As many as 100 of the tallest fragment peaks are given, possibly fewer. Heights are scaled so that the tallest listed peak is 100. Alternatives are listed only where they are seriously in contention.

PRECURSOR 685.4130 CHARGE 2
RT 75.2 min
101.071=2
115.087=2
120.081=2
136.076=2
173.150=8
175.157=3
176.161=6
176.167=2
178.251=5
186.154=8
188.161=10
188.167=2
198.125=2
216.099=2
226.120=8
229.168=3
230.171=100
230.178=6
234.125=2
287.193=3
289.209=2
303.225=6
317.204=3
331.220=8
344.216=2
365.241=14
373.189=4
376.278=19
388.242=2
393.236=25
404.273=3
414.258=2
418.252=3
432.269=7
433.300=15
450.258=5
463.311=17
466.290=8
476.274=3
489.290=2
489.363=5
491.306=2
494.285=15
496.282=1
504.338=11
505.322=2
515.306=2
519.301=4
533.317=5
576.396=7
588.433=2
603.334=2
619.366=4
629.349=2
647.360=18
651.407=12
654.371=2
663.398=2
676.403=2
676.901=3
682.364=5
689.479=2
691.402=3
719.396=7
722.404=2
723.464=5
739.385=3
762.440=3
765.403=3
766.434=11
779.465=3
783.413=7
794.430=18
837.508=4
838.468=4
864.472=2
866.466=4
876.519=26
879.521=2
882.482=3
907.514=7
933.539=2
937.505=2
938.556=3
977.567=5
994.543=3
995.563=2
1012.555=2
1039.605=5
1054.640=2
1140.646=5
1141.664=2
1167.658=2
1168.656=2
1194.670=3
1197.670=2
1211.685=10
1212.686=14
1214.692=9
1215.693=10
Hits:
1. (tmt)-TTTNFISK(tmt) (prob. 99%)
Calculated mass: 1368.8019 Da
Precursor mass error: +7.0 ppm
Matched intensity: 42%
Cleavages seen: 7 of 7
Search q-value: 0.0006
Source protein: YdjG (Dhaf_3076, B8G038)
Taxon: Desulfitobacterium hafniense
Peptide ends: one end was not made by the enzyme
Order not fixed by the main ion series: none
Fragment assignments:
y1	376.278
y2	463.311
y3	576.396
y4	723.464
y5	837.508
y6	938.556
y7	1039.605
b1	331.220
b2	432.269
b3	533.317
b4	647.360
b5	794.430
b6	907.514
b7	994.543
b2-H2O	414.258
b3-H2O	515.306
b4-H2O	629.349
a1	303.225
a2	404.273
a3	505.322
a4	619.366
a5	766.434
a6	879.521
prec-H2O^2+	676.403
prec-NH3^2+	676.901
F immonium	120.081
cleaved tag	230.171

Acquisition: The sample was sourced from Desulfitobacterium hafniense DCB-2. The sample: strain: DCB-2; material: cells; extract: OFF-Gel peptide fraction; fraction: 12. Digestion: trypsin. Tandem mass spectra were obtained on Orbitrap Fusion Lumos by means of HCD fragmentation.